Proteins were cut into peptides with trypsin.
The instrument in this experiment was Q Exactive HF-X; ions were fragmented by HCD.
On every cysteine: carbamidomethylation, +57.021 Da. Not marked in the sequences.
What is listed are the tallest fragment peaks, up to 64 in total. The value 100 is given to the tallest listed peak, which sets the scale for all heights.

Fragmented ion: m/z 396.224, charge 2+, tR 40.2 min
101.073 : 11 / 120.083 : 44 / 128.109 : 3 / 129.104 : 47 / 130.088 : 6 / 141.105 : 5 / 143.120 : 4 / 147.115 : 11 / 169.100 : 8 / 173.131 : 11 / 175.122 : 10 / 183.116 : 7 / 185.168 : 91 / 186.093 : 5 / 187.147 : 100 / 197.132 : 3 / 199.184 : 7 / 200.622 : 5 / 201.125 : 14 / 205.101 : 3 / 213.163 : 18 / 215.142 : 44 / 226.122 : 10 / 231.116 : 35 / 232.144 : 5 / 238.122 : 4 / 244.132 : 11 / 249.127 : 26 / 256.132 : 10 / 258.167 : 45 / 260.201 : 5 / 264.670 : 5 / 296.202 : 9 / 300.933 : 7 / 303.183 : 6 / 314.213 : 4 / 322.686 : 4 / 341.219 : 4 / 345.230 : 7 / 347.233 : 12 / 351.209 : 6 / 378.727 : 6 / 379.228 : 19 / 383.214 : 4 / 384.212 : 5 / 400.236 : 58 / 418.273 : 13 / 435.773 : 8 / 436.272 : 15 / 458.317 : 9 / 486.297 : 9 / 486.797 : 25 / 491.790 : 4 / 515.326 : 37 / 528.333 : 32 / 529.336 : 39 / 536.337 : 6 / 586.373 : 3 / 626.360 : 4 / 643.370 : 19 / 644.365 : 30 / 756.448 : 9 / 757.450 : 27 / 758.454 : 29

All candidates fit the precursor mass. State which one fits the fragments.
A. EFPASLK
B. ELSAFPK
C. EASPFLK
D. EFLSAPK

A, sequence EFPASLK. The number of matched b and y ions is 6 for A, 1 for B, 2 for C and 3 for D.

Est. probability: 90%
Lower-ranked matches: FEPASLK (5%)
Matched peaks under the best match: 147.115 -> y1, 260.201 -> y2, 347.233 -> y3, 418.273 -> y4, 515.326 -> y5, 258.167 -> y5++, 129.104 -> y1-H2O, 130.088 -> y1-NH3, 201.125 -> y4-NH3++, 249.127 -> a2, 238.122 -> int. PAS-H2O, 256.132 -> int. PAS, 120.083 -> F immonium
Looks chimeric with: LVTLLDKPAGR, charge 3, m/z 394.92; its peaks: 175.122 -> y1, 213.163 -> b2, 232.144 -> y2, 303.183 -> y3, 314.213 -> b3, 400.236 -> y4, 528.333 -> y5, 756.448 -> y7